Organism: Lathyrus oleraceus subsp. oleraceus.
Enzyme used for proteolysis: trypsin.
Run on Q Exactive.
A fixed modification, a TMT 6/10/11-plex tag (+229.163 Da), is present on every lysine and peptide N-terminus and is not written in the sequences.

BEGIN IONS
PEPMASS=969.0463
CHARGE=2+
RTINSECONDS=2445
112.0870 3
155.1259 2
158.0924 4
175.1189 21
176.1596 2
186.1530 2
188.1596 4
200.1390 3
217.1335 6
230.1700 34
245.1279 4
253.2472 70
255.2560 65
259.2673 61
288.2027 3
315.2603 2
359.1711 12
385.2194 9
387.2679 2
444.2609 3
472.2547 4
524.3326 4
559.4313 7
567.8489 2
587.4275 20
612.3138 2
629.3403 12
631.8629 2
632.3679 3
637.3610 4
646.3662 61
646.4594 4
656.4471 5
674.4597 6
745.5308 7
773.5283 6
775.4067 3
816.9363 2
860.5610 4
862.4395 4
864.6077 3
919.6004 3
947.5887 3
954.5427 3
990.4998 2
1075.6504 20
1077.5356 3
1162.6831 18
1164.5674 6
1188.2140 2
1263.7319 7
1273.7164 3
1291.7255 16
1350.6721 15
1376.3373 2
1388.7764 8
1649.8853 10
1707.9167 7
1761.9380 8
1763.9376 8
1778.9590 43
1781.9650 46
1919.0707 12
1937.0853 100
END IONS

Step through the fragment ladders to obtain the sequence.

Precursor m/z 969.0463 at 2+ works out to 1936.078 Da neutral mass.

The y series is read from the C-terminus and starts from water plus a proton (19.018):
y1 175.1189: +156.1011 = R
y2 288.2027: +113.0838 = L/I
y? 646.3662: +358.1635 = a gap, not read here
y? 775.4067: +129.0405 = E
y? 862.4395: +87.0328 = S
y? 990.4998: +128.0603 = Q
y? 1077.5356: +87.0358 = S
y? 1164.5674: +87.0318 = S
y? 1350.6721: +186.1047 = perhaps S + V (order unknown)
From the end of the y ladder to the whole peptide (MH+): 586.41 = K(+229.16) with the terminal +229.16

Start at 1.007 (a proton) and follow the b series from the N-terminus:
b1 587.4275: +586.4202 = K(+229.16) with the terminal +229.16
b2 674.4597: +87.0322 = S
b3 773.5283: +99.0686 = V
b4 860.5610: +87.0327 = S
b5 947.5887: +87.0277 = S
b6 1075.6504: +128.0617 = Q
b7 1162.6831: +87.0327 = S
b8 1291.7255: +129.0424 = E
b9 1388.7764: +97.0509 = P
b11 1649.8853: +261.1089 = perhaps F + N (order unknown)
From the last b ion up to MH+ less water: 269.19 = perhaps L/I + R (order unknown)

What the steps support is KSVSSQSEP[261.1089]LR; they leave the rest open. Read L as L or I.

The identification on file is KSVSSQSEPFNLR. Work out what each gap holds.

261.1089: FN, 261.111 by calculation
Total: 1936.078 Da calculated, 1936.078 Da from the precursor.

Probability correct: 0.99
Fragment matches:
mz,ion
112.0870,R-NH3 immonium
158.0924,y1-NH3
175.1189,y1
230.1700,cleaved tag
288.2027,y2
359.1711,int. PFN
385.2194,y3-NH3
472.2547,int. PFNL
559.4313,a1
587.4275,b1
629.3403,y5-NH3
637.3610,b8-H2O^2+
646.3662,y5
646.4594,a2
656.4471,b2-H2O
674.4597,b2
745.5308,a3
773.5283,b3
775.4067,y6
816.9363,b11-NH3^2+
860.5610,b4
862.4395,y7
919.6004,a5
947.5887,b5
990.4998,y8
1075.6504,b6
1077.5356,y9
1162.6831,b7
1164.5674,y10
1263.7319,a8
1273.7164,b8-H2O
1291.7255,b8
1350.6721,y12
1388.7764,b9
1649.8853,b11
1937.0853,prec